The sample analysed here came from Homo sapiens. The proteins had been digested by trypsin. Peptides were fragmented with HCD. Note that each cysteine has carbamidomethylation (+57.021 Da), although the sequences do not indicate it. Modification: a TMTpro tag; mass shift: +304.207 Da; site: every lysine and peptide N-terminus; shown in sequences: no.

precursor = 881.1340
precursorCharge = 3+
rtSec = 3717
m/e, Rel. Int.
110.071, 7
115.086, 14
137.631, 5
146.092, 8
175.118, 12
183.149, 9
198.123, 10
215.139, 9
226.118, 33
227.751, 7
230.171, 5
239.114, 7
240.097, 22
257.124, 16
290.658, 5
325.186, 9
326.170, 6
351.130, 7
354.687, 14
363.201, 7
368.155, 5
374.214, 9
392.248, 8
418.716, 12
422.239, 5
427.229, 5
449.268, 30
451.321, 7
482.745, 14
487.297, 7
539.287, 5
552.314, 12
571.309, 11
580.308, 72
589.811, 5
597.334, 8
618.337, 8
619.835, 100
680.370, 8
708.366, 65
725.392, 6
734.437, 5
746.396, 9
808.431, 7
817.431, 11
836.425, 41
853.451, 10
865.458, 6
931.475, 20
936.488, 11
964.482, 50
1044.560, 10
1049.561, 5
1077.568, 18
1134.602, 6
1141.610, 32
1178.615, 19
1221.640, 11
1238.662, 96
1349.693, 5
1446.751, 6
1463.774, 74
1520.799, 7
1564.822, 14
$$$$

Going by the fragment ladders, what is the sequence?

The precursor, m/z 881.1340 with charge state 3+, has neutral mass 2640.380 Da.

y series, C-terminal end first, starting from the mass of water plus a proton (19.018):
y1 175.118: +156.100 = R
y3 374.214: +199.096 = a gap that may be A + Q (this step gives no order)
y4 487.297: +113.083 = L/I
y5 618.337: +131.040 = M
y6 746.396: +128.059 = Q
y7 817.431: +71.035 = A
y8 931.475: +114.044 = N
y9 1044.560: +113.085 = L/I
y10 1141.610: +97.050 = P
y11 1238.662: +97.052 = P
y13 1463.774: +225.112 = a gap that may be P + Q (this step gives no order)
y14 1564.822: +101.048 = T
From: last y ion; to: whole peptide (MH+); difference: 1076.57 = an open gap

b ladder from the N-terminus, baseline proton = 1.007:
b1 392.248: +391.241 = S with the terminal +304.21
b2 449.268: +57.020 = G
b3 580.308: +131.040 = M
b4 708.366: +128.058 = Q
b5 836.425: +128.059 = Q
b6 964.482: +128.057 = Q
b7 1077.568: +113.086 = L/I
b8 1178.615: +101.047 = T

Partial sequence: SGMQQQLT(225.112 Da)PPLNAQML(199.096 Da)R. L is written for L/I.

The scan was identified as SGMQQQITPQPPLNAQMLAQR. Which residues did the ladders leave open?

- PQ: calculated 225.111, observed 225.112
- AQ: calculated 199.096, observed 199.096
Whole peptide: calculated 2640.380 Da, measured 2640.380.

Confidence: secure
Ion assignments: {"175.118": "y1 +R", "374.214": "y3 +AQ", "487.297": "y4 +L", "618.337": "y5 +M", "746.396": "y6 +Q", "817.431": "y7 +A", "931.475": "y8 +N", "1044.560": "y9 +L", "1141.610": "y10 +P", "571.309": "y10(2+)", "1238.662": "y11 +P", "619.835": "y11(2+)", "1463.774": "y13 +PQ", "1564.822": "y14 +T", "392.248": "b1 +S", "449.268": "b2 +G", "580.308": "b3 +M", "708.366": "b4 +Q", "836.425": "b5 +Q", "964.482": "b6 +Q", "1077.568": "b7 +I", "1178.615": "b8 +T", "1221.640": "y11-NH3", "1349.693": "y12-NH3", "1446.751": "y13-NH3", "552.314": "a3", "680.370": "a4", "808.431": "a5", "936.488": "a6", "198.123": "int(PQ-CO)", "215.139": "int(IT)", "226.118": "int(PQ)", "257.124": "int(QQ)", "325.186": "int(PLN)", "422.239": "int(PPLN)", "427.229": "int(LNAQ)"}